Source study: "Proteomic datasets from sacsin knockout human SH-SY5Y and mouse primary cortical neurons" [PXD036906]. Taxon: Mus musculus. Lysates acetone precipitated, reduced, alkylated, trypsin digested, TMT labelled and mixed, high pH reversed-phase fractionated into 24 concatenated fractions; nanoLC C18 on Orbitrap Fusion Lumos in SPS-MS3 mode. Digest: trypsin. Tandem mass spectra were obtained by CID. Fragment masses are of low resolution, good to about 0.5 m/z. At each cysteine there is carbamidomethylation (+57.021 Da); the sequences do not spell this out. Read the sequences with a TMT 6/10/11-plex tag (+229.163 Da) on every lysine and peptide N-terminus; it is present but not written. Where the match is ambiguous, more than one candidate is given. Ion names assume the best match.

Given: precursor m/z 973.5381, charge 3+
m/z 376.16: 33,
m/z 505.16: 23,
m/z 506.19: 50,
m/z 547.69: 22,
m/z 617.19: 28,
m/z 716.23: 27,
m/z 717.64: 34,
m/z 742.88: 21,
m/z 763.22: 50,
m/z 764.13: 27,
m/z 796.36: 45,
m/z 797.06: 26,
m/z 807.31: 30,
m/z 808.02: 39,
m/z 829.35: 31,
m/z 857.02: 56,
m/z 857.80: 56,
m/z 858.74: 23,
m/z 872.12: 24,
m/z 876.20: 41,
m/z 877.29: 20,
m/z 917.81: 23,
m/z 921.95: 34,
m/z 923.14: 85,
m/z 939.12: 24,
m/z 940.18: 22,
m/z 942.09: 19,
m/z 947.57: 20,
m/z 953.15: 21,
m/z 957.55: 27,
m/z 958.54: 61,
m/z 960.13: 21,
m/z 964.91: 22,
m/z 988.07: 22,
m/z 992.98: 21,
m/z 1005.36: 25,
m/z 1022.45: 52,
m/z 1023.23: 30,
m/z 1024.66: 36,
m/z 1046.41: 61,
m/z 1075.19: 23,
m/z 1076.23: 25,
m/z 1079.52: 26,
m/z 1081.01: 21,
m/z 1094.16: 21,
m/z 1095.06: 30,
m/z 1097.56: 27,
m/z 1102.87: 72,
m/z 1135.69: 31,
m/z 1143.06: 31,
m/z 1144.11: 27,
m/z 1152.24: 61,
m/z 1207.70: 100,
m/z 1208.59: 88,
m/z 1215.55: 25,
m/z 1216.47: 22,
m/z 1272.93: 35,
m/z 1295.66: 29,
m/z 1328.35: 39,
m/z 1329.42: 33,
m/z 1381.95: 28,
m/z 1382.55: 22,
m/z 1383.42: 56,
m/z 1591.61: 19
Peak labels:
- y1, 376.16
- y2, 505.16
- y3-NH3, 617.19
- y10++, 717.64
- b9++, 742.88
- y4, 763.22
- y4 isotope, 764.13
- b10++, 807.31
- b11++, 857.02
- y5, 876.20
- y5 isotope, 877.29
- b14++, 1022.45
- b16++, 1143.06
- b17++, 1207.70
- y18++, 1295.66
Possible peptides:
* VVEEAQKLEEVMAQLEEEK | secure
Mods: only the fixed ones | Cleavages seen: 9 of 18 | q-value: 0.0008 | Source protein: Cortactin-binding protein 2 (Cttnbp2, B9EJA2) | Residues: 184-202 | Protein's organism: Mus musculus | Measured neutral mass: 2917.592 Da